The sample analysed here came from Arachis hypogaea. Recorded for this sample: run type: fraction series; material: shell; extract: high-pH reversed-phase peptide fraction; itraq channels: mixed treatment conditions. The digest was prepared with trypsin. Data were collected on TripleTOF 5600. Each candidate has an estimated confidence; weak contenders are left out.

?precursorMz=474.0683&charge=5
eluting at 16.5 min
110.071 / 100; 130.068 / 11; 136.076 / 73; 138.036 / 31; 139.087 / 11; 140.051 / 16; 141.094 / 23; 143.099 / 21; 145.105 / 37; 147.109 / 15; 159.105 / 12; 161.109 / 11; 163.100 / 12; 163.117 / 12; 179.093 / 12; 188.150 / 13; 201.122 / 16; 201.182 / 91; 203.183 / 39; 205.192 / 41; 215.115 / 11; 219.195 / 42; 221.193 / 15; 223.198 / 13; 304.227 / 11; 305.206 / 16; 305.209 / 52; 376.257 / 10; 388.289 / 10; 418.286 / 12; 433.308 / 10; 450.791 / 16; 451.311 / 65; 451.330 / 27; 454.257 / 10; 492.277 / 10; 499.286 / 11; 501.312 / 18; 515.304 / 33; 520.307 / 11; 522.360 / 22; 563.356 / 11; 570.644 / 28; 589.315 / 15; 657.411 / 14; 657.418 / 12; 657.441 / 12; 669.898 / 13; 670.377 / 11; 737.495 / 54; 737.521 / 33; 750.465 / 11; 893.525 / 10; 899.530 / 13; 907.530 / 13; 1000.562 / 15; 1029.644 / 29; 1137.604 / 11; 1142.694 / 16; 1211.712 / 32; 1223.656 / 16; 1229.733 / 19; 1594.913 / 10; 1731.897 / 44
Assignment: (+304.21)-K(+304.21)YELSHEVDLAK(+304.21) with a sodium ion in place of a proton (+21.982 Da) (unlocalised)
Estimated probability: 0.90
Organism: Arachis hypogaea
Annotation: {"110.071": "immonium H", "136.076": "immonium Y", "305.209": "whole tag", "433.308": "y1-H2O+", "450.791": "b2++", "451.311": "y1+", "492.277": "y6-NH3++", "499.286": "b7+++", "515.304": "b3++", "522.360": "y2+", "563.356": "b4-NH3++", "737.521": "b1+", "1000.562": "y6+", "1029.644": "b3+", "1137.604": "y7+", "1142.694": "b4+", "1211.712": "b5-H2O+", "1229.733": "b5+", "1594.913": "b8+", "1731.897": "b9+"}